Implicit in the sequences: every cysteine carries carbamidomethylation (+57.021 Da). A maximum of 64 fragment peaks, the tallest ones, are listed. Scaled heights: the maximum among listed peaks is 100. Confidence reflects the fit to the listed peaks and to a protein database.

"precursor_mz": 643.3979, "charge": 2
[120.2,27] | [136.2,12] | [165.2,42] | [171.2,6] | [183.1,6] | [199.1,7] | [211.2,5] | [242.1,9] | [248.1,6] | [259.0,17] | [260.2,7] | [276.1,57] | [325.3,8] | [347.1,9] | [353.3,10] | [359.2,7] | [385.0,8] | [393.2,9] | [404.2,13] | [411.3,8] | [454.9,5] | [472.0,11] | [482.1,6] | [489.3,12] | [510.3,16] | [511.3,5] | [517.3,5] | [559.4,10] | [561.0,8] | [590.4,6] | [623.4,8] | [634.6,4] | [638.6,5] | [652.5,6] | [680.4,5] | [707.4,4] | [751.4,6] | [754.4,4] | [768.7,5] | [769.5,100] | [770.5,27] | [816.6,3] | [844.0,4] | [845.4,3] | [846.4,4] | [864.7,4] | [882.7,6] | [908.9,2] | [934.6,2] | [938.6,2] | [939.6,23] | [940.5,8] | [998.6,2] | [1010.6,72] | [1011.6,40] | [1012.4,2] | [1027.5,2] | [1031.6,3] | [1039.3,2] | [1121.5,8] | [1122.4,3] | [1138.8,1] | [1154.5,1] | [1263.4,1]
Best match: FQAGIPITVVIK
Conf.: high
PTMs: none; Formula: C62H104N14O15; Theoretical neutral mass: 1284.7806 Da; Precursor error: +0.5 ppm; Share of listed intensity explained: 63%; Backbone bonds with an ion: 7 of 11; Source protein: Si:dkey-251i10.2 (si:dkey-251i10.2, A2CEY7); Position in protein: 57-68; Neutral mass: 1284.781 Da
Identified fragments:
m/z 260.2: y2
m/z 359.2: y3
m/z 559.4: y5
m/z 769.5: y7
m/z 882.7: y8
m/z 939.6: y9
m/z 1010.6: y10
m/z 276.1: b2
m/z 347.1: b3
m/z 404.2: b4
m/z 517.3: b5
m/z 242.1: y2-H2O
m/z 751.4: y7-H2O
m/z 864.7: y8-H2O
m/z 561.0: y11-H2O^2
m/z 259.0: b2-NH3
m/z 248.1: a2
m/z 489.3: a5
m/z 998.6: a10
m/z 1121.5: b11-H2O or y11-NH3
m/z 634.6: precursor-H2O^2
m/z 770.5: y7 iso1
m/z 940.5: y9 iso1
m/z 1011.6: y10 iso1

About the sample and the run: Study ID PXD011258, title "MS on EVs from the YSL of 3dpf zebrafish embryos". The biological material was derived from Danio rerio. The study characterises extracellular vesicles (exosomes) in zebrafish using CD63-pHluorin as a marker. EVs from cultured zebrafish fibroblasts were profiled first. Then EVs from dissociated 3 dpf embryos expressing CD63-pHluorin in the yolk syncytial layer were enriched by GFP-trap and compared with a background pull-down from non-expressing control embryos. Sample details: material: extracellular vesicles. Peptides were generated by digestion with trypsin. MS2 spectra: HCD, acquired on LTQ Orbitrap. Fragment tolerance: 0.5 m/z.